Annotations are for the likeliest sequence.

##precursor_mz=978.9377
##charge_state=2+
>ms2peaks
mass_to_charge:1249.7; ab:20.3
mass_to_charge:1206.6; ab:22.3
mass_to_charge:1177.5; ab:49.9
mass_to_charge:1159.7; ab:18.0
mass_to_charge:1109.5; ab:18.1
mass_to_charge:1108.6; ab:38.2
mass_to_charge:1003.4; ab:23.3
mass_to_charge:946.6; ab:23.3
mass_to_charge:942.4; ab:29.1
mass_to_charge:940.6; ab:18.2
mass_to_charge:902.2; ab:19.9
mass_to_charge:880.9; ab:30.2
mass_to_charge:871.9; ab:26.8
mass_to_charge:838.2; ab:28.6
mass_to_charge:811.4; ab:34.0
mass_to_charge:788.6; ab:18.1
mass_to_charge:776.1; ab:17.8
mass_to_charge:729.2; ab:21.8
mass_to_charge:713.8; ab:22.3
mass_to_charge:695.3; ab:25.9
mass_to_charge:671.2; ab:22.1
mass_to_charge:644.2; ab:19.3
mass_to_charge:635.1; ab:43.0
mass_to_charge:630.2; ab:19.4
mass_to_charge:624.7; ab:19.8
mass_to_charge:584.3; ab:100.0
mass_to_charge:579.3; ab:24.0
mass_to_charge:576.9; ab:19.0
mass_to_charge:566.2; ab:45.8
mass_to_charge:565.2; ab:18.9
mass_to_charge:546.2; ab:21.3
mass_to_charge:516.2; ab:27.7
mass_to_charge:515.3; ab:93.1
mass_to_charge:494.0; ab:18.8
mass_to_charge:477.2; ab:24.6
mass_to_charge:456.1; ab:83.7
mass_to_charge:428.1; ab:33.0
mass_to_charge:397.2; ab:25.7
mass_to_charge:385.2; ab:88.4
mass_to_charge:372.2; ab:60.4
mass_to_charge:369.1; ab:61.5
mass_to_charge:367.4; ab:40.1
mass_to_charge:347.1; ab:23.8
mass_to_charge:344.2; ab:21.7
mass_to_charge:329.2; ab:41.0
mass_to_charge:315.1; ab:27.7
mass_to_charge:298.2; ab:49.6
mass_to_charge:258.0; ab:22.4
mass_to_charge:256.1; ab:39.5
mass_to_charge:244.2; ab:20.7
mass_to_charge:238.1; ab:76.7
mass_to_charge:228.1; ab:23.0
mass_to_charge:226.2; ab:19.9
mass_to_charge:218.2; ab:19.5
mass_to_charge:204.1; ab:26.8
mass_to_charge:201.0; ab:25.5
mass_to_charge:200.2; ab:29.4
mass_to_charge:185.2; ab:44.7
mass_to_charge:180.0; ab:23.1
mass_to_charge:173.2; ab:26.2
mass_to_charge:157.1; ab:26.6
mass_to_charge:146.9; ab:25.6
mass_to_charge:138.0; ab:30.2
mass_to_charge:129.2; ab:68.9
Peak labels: 218.2 = y2+ +AK; 347.1 = y3+ +E; 515.3 = y5+ +PA; 1206.6 = y11+; 185.2 = b2+ +SP; 256.1 = b3+ +A; 385.2 = b4+ +E; 456.1 = b5+ +A; 584.3 = b6+ +K; 200.2 = y2-H2O+; 329.2 = y3-H2O+; 811.4 = y8-H3PO4+; 940.6 = y9-H3PO4+; 1108.6 = y11-H3PO4+; 238.1 = b3-H2O+; 566.2 = b6-H2O+; 1177.5 = b12-H3PO4+; 157.1 = a2+; 228.1 = a3+; 516.2 = y5+ isotope
Match: SPAEAKS(+79.97)PAEVKS(+79.97)PAEAK (prob. 0.99)
Elemental formula: C77H131N21O34P2
Calculated mass: 1955.8643 Da
Error: -1.7 ppm
Protein match: Neurofilament heavy polypeptide (Nefh, P19246)
Species: Mus musculus
Measured neutral mass: 1955.861 Da

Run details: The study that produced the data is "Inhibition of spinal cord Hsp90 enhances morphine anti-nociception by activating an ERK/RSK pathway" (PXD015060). Organism of origin: Mus musculus. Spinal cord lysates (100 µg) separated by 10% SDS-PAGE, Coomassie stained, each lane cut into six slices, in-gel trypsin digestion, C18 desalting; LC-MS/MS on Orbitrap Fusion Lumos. Recorded for this sample: material: spinal cord lysate; extract: SDS-PAGE gel slice, in-gel trypsin digest. The experiment used Orbitrap Fusion Lumos as its mass spectrometer. Low-resolution MS/MS; allow 0.5 m/z on fragment masses.